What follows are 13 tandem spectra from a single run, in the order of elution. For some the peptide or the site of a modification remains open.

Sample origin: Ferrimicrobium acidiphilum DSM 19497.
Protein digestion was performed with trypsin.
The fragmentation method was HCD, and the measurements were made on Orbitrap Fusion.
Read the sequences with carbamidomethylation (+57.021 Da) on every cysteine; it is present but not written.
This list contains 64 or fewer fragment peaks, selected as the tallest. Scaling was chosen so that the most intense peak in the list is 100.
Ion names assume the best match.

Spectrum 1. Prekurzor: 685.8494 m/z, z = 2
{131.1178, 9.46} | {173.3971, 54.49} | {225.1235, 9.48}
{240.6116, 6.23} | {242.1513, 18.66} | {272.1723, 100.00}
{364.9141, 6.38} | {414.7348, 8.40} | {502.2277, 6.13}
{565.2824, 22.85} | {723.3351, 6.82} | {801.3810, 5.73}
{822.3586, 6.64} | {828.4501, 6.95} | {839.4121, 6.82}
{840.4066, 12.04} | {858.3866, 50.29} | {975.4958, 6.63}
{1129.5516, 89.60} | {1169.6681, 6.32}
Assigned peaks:
m/z 225.1235: b2-NH3
m/z 242.1513: b2
m/z 272.1723: y2
m/z 502.2277: y4
m/z 565.2824: y11(2+)
m/z 1129.5516: y11
Matches:
#1 IQPGTTTGLDDPR, leaning, 80%

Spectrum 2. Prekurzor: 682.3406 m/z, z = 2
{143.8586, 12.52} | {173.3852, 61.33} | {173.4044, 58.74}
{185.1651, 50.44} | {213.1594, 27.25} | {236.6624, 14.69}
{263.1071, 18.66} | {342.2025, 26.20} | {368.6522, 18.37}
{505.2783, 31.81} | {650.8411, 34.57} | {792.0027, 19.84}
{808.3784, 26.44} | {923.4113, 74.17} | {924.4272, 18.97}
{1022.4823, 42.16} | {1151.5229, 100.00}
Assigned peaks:
m/z 185.1651: a2
m/z 213.1594: b2
m/z 342.2025: b3
m/z 505.2783: y4
m/z 808.3784: y7
m/z 923.4113: y8
m/z 1022.4823: y9
m/z 1151.5229: y10
Matches:
#1 VIEVDSTDPNFK, fairly confident, 90%
Error: -0.0 ppm
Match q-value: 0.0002

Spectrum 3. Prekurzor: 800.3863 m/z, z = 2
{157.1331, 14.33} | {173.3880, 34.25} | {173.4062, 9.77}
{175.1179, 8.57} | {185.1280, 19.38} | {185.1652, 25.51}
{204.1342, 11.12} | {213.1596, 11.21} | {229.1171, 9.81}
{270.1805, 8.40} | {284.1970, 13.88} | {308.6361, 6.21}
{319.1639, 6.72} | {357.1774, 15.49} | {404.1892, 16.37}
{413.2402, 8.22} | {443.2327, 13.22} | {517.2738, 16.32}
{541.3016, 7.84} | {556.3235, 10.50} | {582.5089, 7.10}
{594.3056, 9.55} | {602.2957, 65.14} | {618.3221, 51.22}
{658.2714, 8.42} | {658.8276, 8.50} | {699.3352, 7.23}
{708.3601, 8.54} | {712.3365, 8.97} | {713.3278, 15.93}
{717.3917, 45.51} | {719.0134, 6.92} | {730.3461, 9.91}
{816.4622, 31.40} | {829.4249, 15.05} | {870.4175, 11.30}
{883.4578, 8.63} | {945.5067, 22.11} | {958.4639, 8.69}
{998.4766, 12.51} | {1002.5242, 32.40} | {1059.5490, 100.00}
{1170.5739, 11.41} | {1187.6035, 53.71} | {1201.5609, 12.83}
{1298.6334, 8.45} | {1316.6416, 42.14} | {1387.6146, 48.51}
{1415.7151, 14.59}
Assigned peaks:
m/z 185.1652: a2
m/z 204.1342: y2
m/z 213.1596: b2
m/z 270.1805: b3
m/z 319.1639: y3
m/z 357.1774: int QQ[Deamidated]V
m/z 602.2957: y5
m/z 712.3365: y6-H2O
m/z 713.3278: y6-NH3
m/z 730.3461: y6
m/z 829.4249: y7
m/z 870.4175: b8
m/z 958.4639: y8
m/z 998.4766: b9
m/z 1201.5609: y10
m/z 1387.6146: y12
Matches:
#1 IVGEN[Deamidated]QQ[Deamidated]VQPWDGK, tentative, 50%
#2 IVGENQ[Deamidated]Q[Deamidated]VQPWDGK, tentative, 50%
The peaks do not settle the modification site.

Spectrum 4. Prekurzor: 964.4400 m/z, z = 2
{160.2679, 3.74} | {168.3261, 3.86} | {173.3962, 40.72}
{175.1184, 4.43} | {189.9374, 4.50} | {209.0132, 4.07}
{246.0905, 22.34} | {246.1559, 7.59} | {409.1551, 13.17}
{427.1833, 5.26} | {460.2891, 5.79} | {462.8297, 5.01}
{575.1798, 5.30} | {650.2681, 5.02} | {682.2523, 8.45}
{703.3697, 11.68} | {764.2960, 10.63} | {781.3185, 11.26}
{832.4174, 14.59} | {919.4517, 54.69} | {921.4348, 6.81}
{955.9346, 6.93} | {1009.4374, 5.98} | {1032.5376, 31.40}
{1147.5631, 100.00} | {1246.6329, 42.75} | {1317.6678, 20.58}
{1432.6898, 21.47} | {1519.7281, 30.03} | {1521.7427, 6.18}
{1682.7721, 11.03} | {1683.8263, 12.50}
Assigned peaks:
m/z 175.1184: y1
m/z 246.0905: b2
m/z 246.1559: y2
m/z 409.1551: b3
m/z 460.2891: y4
m/z 682.2523: b6
m/z 703.3697: y6
m/z 764.2960: b7-NH3
m/z 781.3185: b7
m/z 832.4174: y7
m/z 919.4517: y8
m/z 955.9346: precursor-NH3(2+)
m/z 1009.4374: b9
m/z 1032.5376: y9
m/z 1147.5631: y10
m/z 1246.6329: y11
m/z 1317.6678: y12
m/z 1432.6898: y13
m/z 1519.7281: y14
m/z 1682.7721: y15
Matches:
#1 MNYSDAVDLSENQ[Deamidated]TLAR, leaning, 65%
#2 MNYSDAVDLSEN[Deamidated]QTLAR, doubtful, 35%
The peaks do not settle the modification site.

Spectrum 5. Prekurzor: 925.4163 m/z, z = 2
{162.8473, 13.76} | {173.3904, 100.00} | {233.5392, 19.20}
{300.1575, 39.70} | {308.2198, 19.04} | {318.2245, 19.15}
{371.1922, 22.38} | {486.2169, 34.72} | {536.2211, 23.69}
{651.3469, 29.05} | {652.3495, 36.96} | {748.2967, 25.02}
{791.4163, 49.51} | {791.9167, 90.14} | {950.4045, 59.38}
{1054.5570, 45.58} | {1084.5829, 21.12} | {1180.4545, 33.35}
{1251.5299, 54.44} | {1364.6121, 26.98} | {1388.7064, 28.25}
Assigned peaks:
m/z 300.1575: b3
m/z 371.1922: b4
m/z 486.2169: b5
m/z 950.4045: y8
m/z 1251.5299: y11
m/z 1364.6121: y12
Matches:
#1 DALADLATEPDWHPDPS, fairly confident, 90%
Error: +0.8 ppm
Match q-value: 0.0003

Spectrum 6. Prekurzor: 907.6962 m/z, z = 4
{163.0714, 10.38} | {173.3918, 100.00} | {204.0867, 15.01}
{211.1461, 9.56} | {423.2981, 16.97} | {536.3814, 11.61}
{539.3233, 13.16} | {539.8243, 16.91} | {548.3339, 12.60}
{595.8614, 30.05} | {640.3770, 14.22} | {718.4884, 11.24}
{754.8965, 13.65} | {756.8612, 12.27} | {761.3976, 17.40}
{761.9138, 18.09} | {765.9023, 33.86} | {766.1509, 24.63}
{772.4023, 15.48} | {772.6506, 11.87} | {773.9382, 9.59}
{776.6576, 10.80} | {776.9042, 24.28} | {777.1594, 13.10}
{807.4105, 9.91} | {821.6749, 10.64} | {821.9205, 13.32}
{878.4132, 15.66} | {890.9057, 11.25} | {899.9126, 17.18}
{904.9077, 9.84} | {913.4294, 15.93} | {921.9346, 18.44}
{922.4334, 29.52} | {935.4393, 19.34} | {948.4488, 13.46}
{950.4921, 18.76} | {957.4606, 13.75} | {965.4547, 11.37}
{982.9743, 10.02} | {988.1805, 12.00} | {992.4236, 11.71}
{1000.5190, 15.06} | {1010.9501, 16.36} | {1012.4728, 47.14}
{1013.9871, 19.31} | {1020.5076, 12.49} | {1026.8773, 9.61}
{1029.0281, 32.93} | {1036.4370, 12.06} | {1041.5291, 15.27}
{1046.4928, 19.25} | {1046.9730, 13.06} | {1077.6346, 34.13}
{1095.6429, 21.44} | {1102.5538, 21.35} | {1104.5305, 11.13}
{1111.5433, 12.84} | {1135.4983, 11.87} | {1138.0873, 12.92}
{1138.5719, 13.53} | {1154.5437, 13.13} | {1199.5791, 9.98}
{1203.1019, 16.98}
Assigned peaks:
m/z 807.4105: y15(2+)
m/z 1000.5190: y19(2+)
m/z 1020.5076: y20-NH3(2+)
m/z 1029.0281: y20(2+)
m/z 1102.5538: y21(2+)
m/z 1138.0873: y22(2+)
Matches:
#1 LYGGSAGSITASSAEAFGTGEVLAQAVQATHSFNQAK via the M+1 peak, doubtful, 35%
#2 LYGGSAGSITASSAEAFGTGEVLAQAVQATHSFN[Deamidated]QAK, doubtful, 10%
#3 GAQIYAYLVGFGTGNDAHHVSAPEPSGLGAERVMR, doubtful, 5%

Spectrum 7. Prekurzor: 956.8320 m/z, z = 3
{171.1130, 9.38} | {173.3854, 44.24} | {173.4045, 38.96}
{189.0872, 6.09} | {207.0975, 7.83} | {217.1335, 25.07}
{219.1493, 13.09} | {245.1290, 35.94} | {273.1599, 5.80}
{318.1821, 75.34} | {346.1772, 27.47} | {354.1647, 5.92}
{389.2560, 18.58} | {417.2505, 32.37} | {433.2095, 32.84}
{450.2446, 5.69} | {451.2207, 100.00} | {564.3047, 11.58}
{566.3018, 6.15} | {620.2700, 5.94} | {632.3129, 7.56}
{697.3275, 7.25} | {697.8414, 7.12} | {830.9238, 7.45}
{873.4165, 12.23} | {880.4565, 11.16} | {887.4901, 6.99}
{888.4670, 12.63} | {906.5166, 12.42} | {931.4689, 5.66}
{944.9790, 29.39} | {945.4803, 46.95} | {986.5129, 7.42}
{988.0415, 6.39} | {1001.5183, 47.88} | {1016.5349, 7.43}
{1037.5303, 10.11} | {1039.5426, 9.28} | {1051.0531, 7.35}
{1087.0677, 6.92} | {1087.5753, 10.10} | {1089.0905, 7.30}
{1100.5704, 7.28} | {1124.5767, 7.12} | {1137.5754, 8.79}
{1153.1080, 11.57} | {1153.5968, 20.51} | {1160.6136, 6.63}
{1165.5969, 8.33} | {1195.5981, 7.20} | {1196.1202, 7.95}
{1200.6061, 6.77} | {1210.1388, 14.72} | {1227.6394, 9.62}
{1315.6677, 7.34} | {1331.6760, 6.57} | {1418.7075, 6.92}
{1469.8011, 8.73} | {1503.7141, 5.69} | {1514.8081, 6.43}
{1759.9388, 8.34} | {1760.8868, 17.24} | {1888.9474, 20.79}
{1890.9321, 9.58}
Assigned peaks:
m/z 171.1130: b2
m/z 189.0872: y2-H2O
m/z 207.0975: y2
m/z 318.1821: b3
m/z 346.1772: int PFT
m/z 354.1647: y3
m/z 389.2560: a4
m/z 417.2505: b4
m/z 433.2095: y4-H2O
m/z 451.2207: y4
m/z 564.3047: y5
m/z 620.2700: int PNASYS
m/z 931.4689: b9-H2O
m/z 1153.1080: b22(2+)
m/z 1514.8081: b15
Matches:
#1 AVFVPNASYSGPVKPSLSQFVELPFTS, fairly confident, 90%
Error: -0.1 ppm
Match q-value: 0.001

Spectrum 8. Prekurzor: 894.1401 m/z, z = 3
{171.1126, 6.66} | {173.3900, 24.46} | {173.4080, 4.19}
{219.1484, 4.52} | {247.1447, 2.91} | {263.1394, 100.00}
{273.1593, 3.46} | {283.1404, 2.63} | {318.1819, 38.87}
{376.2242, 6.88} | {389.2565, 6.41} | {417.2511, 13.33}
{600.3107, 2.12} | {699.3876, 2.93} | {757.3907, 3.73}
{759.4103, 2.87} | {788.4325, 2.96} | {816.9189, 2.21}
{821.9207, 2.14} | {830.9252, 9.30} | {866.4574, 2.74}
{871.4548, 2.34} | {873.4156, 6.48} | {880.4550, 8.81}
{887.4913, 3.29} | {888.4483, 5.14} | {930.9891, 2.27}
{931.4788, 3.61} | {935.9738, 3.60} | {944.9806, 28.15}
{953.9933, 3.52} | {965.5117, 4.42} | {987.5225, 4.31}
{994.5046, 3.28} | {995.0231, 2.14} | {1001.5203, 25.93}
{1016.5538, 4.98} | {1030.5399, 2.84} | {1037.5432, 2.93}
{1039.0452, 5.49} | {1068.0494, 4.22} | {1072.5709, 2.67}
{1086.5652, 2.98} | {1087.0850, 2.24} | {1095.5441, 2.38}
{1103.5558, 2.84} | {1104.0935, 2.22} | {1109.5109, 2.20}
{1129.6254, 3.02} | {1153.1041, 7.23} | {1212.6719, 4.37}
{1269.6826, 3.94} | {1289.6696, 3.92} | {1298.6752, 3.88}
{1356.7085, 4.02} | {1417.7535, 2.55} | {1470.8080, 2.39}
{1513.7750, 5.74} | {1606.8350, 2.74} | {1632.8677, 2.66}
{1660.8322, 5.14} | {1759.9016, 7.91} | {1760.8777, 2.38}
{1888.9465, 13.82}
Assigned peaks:
m/z 171.1126: b2
m/z 219.1484: int VF-CO
m/z 247.1447: int VF
m/z 263.1394: y2
m/z 283.1404: int PNA
m/z 318.1819: b3
m/z 376.2242: y3
m/z 389.2565: a4
m/z 417.2511: b4
m/z 699.3876: b7
m/z 931.4788: b9-H2O
m/z 965.5117: b19(2+)
m/z 1030.5399: b20-NH3(2+)
m/z 1039.0452: b20(2+)
m/z 1153.1041: b22(2+)
m/z 1289.6696: b13
m/z 1417.7535: b14
Matches:
#1 AVFVPNASYSGPVKPSLSQFVELPF, fairly confident, 90%
Error: +1.4 ppm
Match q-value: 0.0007

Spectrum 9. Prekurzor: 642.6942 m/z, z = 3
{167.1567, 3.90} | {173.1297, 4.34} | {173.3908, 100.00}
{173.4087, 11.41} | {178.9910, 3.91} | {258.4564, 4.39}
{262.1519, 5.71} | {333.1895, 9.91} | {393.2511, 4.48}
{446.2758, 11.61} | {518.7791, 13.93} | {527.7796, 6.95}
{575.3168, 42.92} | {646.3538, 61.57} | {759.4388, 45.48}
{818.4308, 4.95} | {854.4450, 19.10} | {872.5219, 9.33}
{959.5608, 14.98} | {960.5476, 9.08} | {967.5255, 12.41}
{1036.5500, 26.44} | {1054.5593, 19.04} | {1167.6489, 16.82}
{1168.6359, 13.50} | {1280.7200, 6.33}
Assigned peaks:
m/z 262.1519: y2
m/z 333.1895: y3
m/z 446.2758: y4
m/z 518.7791: b10-H2O(2+)
m/z 527.7796: b10(2+)
m/z 575.3168: y5
m/z 646.3538: y6
m/z 759.4388: y7
m/z 854.4450: b8
m/z 872.5219: y8
m/z 959.5608: y9
m/z 967.5255: b9
m/z 1036.5500: b10-H2O
m/z 1054.5593: b10
m/z 1167.6489: b11
m/z 1280.7200: b12
Matches:
#1 VEDRPGSLLSILAEIASR, confident, 99%
Error: +1.3 ppm
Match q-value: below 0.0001

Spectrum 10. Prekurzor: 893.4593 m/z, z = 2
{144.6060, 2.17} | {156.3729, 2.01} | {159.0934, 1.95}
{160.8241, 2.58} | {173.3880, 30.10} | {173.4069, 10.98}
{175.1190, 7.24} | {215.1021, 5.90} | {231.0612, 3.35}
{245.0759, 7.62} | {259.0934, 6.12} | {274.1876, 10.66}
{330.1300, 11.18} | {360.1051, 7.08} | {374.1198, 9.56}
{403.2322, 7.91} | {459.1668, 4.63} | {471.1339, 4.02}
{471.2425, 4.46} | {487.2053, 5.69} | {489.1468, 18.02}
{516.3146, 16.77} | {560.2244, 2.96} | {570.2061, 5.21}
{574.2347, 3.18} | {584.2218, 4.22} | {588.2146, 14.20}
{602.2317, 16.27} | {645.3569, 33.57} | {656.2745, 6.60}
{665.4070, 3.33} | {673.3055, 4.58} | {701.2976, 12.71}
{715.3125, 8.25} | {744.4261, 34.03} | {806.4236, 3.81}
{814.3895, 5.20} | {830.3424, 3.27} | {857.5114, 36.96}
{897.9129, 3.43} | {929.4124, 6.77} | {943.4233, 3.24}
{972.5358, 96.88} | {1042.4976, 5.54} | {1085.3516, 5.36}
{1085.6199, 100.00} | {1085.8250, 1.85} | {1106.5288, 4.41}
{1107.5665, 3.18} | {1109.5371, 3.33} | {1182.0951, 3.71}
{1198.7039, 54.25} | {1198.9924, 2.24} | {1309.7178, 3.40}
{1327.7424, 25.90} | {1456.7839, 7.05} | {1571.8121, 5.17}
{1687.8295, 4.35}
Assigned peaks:
m/z 175.1190: y1
m/z 215.1021: b2
m/z 231.0612: int DD
m/z 245.0759: int DE
m/z 259.0934: int EE
m/z 274.1876: y2
m/z 330.1300: b3
m/z 360.1051: int DDE
m/z 374.1198: int DEE
m/z 403.2322: y3
m/z 459.1668: b4
m/z 471.2425: int ELLD
m/z 487.2053: int DEEL
m/z 489.1468: int DDEE
m/z 516.3146: y4
m/z 560.2244: a5
m/z 570.2061: b5-H2O
m/z 588.2146: b5
m/z 645.3569: y5
m/z 673.3055: a6
m/z 701.2976: b6
m/z 744.4261: y6
m/z 814.3895: b7
m/z 857.5114: y7
m/z 929.4124: b8
m/z 972.5358: y8
m/z 1042.4976: b9
m/z 1085.6199: y9
m/z 1198.7039: y10
m/z 1327.7424: y11
m/z 1456.7839: y12
m/z 1571.8121: y13
Matches:
#1 VDDEELLDLVELEVR, confident, 99%
Error: -0.2 ppm
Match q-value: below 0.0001

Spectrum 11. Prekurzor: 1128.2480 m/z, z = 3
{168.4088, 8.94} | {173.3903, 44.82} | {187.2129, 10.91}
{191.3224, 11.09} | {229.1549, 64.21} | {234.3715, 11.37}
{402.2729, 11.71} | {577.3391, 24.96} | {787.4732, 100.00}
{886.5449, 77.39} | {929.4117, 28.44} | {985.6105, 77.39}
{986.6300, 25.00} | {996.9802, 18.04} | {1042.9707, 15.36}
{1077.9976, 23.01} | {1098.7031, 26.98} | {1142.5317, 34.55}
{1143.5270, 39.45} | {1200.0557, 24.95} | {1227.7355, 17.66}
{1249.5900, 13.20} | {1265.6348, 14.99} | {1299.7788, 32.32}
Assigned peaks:
m/z 229.1549: y2-NH3
m/z 577.3391: y5
m/z 787.4732: y7
m/z 886.5449: y8
m/z 929.4117: b16(2+)
m/z 985.6105: y9
m/z 1077.9976: b19(2+)
m/z 1098.7031: y10
m/z 1142.5317: b20(2+)
m/z 1227.7355: y11
Matches:
#1 YTFEQGANESTHVTYELLAELVVPLPSFVK via the M+1 peak, tentative, 60%

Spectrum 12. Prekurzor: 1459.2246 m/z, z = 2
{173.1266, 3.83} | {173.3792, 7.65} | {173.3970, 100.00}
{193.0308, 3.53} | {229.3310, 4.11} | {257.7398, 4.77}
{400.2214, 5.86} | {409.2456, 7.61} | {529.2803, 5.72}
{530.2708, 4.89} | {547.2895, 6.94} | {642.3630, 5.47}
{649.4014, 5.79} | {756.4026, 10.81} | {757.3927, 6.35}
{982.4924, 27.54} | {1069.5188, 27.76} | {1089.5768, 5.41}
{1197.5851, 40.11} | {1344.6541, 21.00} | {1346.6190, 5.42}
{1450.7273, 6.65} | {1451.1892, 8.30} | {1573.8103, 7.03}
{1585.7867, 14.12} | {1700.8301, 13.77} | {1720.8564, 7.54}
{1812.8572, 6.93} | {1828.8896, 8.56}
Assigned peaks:
m/z 400.2214: b4
m/z 409.2456: y3
m/z 529.2803: b5-H2O
m/z 547.2895: b5
m/z 642.3630: b6-H2O
m/z 756.4026: y6
m/z 757.3927: b8-NH3
m/z 982.4924: y8
m/z 1069.5188: y9
m/z 1089.5768: b10
m/z 1197.5851: y11
m/z 1344.6541: y12
m/z 1450.7273: precursor-NH3(2+)
m/z 1573.8103: b15
m/z 1585.7867: y15
m/z 1700.8301: y16
m/z 1828.8896: y17
Matches:
#1 TLNAFLGGLW[Oxidation]QDGALFGASPEEAFYVK, tentative, 40%

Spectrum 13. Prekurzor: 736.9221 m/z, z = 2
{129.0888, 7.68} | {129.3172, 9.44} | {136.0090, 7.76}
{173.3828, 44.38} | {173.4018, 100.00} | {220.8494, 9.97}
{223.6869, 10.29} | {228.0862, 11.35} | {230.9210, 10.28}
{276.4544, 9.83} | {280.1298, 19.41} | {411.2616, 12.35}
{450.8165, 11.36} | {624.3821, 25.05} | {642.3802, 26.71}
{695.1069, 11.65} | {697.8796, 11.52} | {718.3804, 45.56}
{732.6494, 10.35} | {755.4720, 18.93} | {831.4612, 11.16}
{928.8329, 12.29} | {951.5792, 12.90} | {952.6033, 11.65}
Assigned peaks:
m/z 280.1298: y2
m/z 624.3821: b6-H2O
m/z 642.3802: b6
m/z 718.3804: y6
m/z 755.4720: b7
m/z 831.4612: y7
m/z 951.5792: b9
Matches:
#1 LSLSQILPVIENF, fairly confident, 90%
Error: +0.7 ppm
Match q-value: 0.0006